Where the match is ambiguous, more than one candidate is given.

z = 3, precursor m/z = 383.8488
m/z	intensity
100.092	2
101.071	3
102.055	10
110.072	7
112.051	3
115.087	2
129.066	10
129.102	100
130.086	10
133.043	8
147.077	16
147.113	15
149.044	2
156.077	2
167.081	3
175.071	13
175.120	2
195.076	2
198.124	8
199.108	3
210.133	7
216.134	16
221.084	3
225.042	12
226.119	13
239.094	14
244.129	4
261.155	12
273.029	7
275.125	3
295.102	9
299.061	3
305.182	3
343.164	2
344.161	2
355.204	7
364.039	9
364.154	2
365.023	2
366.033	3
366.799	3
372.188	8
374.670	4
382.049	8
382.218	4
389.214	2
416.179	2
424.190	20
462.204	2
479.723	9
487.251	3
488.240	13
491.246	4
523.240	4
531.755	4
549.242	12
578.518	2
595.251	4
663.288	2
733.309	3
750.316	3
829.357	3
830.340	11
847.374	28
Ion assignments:
mz,ion
101.071,imm. Q
129.102,y_1-H2O
130.086,y_1-NH3
133.043,imm. C(cam)
147.077,a_2
147.113,y_1
175.071,b_2
244.129,b_5++
261.155,y_2
275.125,y_4++
372.188,y_3-NH3
389.214,y_3
424.190,y_7++
479.723,y_8-NH3++
487.251,b_5
488.240,y_8++
523.240,y_9-NH3++
531.755,y_9++
549.242,y_4
663.288,y_5
750.316,y_6
829.357,y_7-H2O
830.340,y_7-NH3
847.374,y_7
Best hit: SSKPSNC(+57.02)QNK
P(correct): 99%
Other contenders: none close
Precursor mass error: +0.1 ppm; Measured neutral mass: 1148.525 Da; Order not fixed by the main ion series: none

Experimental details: The sample was obtained from Homo sapiens. Kinases were enriched with multidrug inhibitor beads from human samples and analysed on a 2 m monolithic silica-C18 column to discover kinase peptides. The runs were used to build a reference spectral library for kinase detection by parallel reaction monitoring. Conditions of this sample: extract: multidrug inhibitor bead kinase enrichment; method: 2 m monolithic silica-C18 column, Q Exactive. Fragmentation: HCD.